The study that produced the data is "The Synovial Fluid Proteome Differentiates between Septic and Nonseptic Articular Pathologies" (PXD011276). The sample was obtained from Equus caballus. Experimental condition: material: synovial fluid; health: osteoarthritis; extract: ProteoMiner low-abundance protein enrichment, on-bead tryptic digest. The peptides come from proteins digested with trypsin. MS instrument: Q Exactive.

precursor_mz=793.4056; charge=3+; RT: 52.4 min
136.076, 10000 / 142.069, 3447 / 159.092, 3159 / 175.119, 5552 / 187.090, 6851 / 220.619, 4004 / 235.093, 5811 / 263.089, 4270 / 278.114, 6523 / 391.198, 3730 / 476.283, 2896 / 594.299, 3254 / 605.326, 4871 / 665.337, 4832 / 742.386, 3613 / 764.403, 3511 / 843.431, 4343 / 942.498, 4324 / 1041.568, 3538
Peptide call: MMEEIVKYEALVVTHESTIR
Certainty: probable
Mods: none
Elemental formula: C104H172N26O33S2
Calculated mass: 2377.2022 Da
Precursor mass error: -3.0 ppm
Intensity explained: 56%
Backbone bonds with an ion: 8 of 19
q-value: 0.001
Protein: Fibrinogen gamma chain (FGG, F6W2Y1)
Protein's organism: Equus caballus
Precursor neutral mass: 2377.195 Da
Annotated peaks: 175.119 y1, 476.283 y4, 605.326 y5, 742.386 y6, 843.431 y7, 942.498 y8, 1041.568 y9, 263.089 b2, 235.093 a2, 136.076 Imm-Y